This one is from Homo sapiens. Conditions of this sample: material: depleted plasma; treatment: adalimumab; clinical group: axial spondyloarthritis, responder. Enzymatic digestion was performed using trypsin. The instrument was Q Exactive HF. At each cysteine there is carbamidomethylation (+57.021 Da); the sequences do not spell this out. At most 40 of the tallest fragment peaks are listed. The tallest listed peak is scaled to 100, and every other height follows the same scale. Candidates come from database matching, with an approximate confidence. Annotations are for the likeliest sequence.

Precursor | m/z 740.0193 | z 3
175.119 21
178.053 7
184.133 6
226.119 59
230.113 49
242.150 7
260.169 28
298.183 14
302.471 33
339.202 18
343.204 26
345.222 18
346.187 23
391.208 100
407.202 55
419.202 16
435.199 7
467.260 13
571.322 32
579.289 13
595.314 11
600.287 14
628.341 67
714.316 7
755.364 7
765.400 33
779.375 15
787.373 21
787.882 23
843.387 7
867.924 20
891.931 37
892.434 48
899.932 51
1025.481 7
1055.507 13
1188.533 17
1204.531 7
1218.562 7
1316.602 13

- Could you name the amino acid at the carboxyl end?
  That is arginine (R).

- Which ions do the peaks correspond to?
  y6 = 628.341; y15++ M+1 = 892.434; y15++ = 891.931; y7 = 765.400; y5 = 571.322; y1 = 175.119; int(PQL) = 339.202; y3 = 345.222; y10 = 1188.533; y13++ = 779.375; int(PQLQ) = 467.260; y11 = 1316.602; int(PQLQQ) = 595.314; y12-NH3++ = 714.316; y9 = 1025.481

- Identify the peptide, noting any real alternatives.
  KM[Oxidation]CPQLQQYEMHGPEGLR
Assignment confidence: strong, 85%

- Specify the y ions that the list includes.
  y1, y3, y5, y6, y7, y9, y10, y11, y13 and y15.

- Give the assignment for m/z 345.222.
  m/z 345.222 is identified as y3, representing the last 3 residues (GLR), charge 1+.

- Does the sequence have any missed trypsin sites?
  Yes; the enzyme missed 1, after K1.

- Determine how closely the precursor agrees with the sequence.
  The mass error is +10.4 ppm, as the calculated m/z is 740.0116.